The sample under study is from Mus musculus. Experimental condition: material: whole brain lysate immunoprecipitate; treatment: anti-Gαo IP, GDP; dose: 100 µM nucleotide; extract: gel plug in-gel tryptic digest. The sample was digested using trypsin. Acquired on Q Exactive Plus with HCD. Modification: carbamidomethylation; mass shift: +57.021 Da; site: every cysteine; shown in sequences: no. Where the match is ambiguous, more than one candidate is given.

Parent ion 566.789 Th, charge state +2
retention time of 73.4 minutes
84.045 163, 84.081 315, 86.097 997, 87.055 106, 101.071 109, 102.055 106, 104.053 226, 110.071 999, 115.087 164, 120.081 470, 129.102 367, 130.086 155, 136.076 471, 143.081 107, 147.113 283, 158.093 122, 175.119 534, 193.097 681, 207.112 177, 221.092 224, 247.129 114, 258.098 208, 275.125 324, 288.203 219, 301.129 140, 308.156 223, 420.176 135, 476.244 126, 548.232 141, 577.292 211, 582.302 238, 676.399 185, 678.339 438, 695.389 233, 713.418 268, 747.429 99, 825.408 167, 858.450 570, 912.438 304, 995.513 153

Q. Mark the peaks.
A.
175.12  y1 +R
582.30  y4 +PYF
695.39  y5 +I
858.45  y6 +Y
995.51  y7 +H
275.13  b2 +HH
158.09  y1-NH3
420.18  b3-H2O
247.13  a2
301.13  int(HY)
86.10  immonium L/I
110.07  immonium H
120.08  immonium F
136.08  immonium Y

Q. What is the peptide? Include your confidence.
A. HHYIPYFR
Estimated probability: 99%

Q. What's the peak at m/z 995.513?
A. Peak at m/z 995.513, assigned y7: the last 7 residues (HYIPYFR), charge 1+.

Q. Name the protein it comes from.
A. Isoform 3 of Actin-binding LIM protein 2 (Ablim2, Q8BL65-3), residues 416 to 423; the same sequence is also encoded elsewhere (other genes: 5).

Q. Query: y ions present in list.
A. y1, y4, y5, y6 and y7.

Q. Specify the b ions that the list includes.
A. b2.